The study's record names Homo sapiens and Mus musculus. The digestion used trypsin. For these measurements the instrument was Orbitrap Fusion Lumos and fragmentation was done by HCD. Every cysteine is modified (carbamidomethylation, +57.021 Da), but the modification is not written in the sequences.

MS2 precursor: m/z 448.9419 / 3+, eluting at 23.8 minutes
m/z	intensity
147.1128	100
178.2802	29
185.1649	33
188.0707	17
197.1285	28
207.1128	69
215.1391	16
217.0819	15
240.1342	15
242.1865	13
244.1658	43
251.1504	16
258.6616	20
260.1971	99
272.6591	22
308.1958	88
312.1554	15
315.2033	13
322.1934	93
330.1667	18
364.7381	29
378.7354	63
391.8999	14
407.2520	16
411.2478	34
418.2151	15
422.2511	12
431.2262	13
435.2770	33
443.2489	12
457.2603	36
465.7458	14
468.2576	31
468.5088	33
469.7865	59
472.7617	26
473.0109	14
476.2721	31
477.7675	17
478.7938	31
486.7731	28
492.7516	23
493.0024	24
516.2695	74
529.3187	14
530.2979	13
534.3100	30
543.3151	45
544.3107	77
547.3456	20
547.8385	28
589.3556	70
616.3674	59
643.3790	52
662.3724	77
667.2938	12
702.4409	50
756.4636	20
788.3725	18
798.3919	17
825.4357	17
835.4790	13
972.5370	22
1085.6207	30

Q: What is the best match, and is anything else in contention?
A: IHRHVILSEIK (99%)

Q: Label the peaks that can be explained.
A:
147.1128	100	y1
178.2802	29	none
185.1649	33	none
188.0707	17	none
197.1285	28	none
207.1128	69	none
215.1391	16	none
217.0819	15	internal-SE
240.1342	15	none
242.1865	13	y2-H2O
244.1658	43	none
251.1504	16	b2
258.6616	20	none
260.1971	99	y2
272.6591	22	b4(2+)
308.1958	88	none
312.1554	15	internal-LSE-H2O
315.2033	13	none
322.1934	93	b5(2+)
330.1667	18	internal-LSE
364.7381	29	none
378.7354	63	b6(2+)
391.8999	14	none
407.2520	16	b3
411.2478	34	y10(3+)
418.2151	15	none
422.2511	12	none
431.2262	13	internal-HRH
435.2770	33	b7(2+)
443.2489	12	internal-ILSE
457.2603	36	none
465.7458	14	none
468.2576	31	none
468.5088	33	none
469.7865	59	y8(2+)
472.7617	26	none
473.0109	14	none
476.2721	31	y4
477.7675	17	none
478.7938	31	b8(2+)
486.7731	28	none
492.7516	23	none
493.0024	24	none
516.2695	74	none
529.3187	14	none
530.2979	13	internal-HRHV
534.3100	30	b9-H2O(2+)
543.3151	45	b9(2+)
544.3107	77	b4
547.3456	20	none
547.8385	28	y9(2+)
589.3556	70	y5
616.3674	59	y10(2+)
643.3790	52	b5
662.3724	77	none
667.2938	12	none
702.4409	50	y6
756.4636	20	b6
788.3725	18	none
798.3919	17	none
825.4357	17	none
835.4790	13	none
972.5370	22	none
1085.6207	30	b9